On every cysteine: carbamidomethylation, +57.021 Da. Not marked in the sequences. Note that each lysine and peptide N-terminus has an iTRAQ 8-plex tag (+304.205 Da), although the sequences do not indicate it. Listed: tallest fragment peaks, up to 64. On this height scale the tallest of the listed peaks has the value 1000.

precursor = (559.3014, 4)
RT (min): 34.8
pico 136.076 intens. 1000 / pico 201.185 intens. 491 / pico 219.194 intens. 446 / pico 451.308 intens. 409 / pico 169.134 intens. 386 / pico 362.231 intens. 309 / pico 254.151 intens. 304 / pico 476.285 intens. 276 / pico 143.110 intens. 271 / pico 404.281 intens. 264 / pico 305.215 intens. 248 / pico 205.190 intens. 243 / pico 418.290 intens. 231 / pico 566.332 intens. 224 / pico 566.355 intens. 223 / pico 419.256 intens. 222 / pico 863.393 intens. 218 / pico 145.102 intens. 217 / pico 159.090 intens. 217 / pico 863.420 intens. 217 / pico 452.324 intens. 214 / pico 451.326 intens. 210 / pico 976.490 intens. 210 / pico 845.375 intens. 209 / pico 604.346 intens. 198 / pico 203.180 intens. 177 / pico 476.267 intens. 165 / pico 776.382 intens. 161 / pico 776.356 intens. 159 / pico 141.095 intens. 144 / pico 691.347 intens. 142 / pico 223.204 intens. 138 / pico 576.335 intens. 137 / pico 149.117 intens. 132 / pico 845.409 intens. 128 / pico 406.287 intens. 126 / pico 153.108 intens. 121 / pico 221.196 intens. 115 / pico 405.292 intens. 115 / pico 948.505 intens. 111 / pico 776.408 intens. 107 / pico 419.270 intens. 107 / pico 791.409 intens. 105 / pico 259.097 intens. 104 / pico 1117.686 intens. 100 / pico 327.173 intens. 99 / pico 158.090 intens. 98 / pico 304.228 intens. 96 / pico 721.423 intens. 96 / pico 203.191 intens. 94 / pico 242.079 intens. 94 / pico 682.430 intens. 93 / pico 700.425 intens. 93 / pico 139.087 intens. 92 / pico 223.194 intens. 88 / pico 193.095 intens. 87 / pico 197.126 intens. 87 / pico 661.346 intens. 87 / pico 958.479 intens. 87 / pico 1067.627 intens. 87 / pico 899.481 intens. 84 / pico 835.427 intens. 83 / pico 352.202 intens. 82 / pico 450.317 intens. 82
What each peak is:
Imm-Y: 136.076
b1: 362.231
PVG internal: 254.151
b3: 476.285
intact tag: 305.215
y2: 566.355
b2: 419.256
b7: 863.420
y1: 451.326
b8: 976.490
b4: 604.346
b6: 776.382
b7-H2O: 845.409
a8: 948.505
b5: 661.346
b8-H2O: 958.479
y14-H2O++: 899.481
a7: 835.427
Top hit: GGGQGDSLYPVGYLDK
Estimated probability: 0.99
Formula: C86[13C]14H156N24[15N]2O31
Monoisotopic mass: 2233.1840 Da
Error: -3.4 ppm
Protein: ER membrane protein complex subunit 4 (EMC4, A0ABI7Z673)

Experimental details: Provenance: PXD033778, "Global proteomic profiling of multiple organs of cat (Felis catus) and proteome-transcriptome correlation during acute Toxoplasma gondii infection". In terms of species, the sample is from Felis catus. Conditions of this sample: time: 7 days post-infection. Digestion: trypsin. Instrument | TripleTOF 5600.